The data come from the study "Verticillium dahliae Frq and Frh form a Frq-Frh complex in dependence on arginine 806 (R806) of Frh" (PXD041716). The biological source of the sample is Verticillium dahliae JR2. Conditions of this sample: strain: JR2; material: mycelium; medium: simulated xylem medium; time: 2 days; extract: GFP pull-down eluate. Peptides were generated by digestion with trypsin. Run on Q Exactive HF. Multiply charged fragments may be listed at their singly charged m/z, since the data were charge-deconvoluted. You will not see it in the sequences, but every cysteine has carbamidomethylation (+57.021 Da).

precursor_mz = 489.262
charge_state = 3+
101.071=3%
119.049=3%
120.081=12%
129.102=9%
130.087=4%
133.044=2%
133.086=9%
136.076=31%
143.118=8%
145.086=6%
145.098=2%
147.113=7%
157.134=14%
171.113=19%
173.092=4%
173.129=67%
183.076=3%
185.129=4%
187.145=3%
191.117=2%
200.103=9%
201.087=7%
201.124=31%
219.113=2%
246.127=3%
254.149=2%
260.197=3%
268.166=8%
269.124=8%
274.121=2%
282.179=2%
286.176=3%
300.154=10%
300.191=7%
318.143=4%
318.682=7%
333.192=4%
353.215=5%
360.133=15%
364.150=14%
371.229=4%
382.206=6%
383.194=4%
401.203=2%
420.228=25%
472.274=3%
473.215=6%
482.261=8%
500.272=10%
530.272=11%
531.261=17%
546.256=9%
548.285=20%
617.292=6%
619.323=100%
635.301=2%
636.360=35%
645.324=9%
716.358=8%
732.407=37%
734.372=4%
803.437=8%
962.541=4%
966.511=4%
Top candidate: TVVAEYAIAQCLK
Confidence in the match: 0.99
Chemical formula: C65H108N16O20S
Monoisotopic mass: 1464.7647 Da
Share of listed intensity explained: 80%
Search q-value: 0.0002
Order taken from the database: T1-V2
Peak labels:
| m/z | ion |
|---|---|
| 147.113 | y1 |
| 260.197 | y2 |
| 420.228 | y3 |
| 548.285 | y4 |
| 619.323 | y5 |
| 732.407 | y6 |
| 803.437 | y7 |
| 966.511 | y8 |
| 201.124 | b2 |
| 300.191 | b3 |
| 371.229 | b4 |
| 500.272 | b5 |
| 734.372 | b7 |
| 129.102 | y1-H2O |
| 130.087 | y1-NH3 |
| 530.272 | y4-H2O |
| 531.261 | y4-NH3 |
| 282.179 | b3-H2O |
| 353.215 | b4-H2O |
| 482.261 | b5-H2O |
| 645.324 | b6-H2O |
| 716.358 | b7-H2O |
| 173.129 | a2 |
| 472.274 | a5 |
| 143.118 | internal VA-CO |
| 157.134 | internal AI-CO |
| 171.113 | internal VA |
| 173.092 | internal AE-CO |
| 183.076 | internal AE-H2O |
| 185.129 | internal AI |
| 200.103 | internal AQ |
| 201.087 | internal AE |
| 246.127 | internal CL-CO |
| 274.121 | internal CL |
| 300.154 | internal VAE |
| 360.133 | internal AQC |
| 364.150 | internal AEY |
| 473.215 | internal IAQC |
| 101.071 | Imm-Q |
| 133.044 | Imm-C(cam) |
| 136.076 | Imm-Y |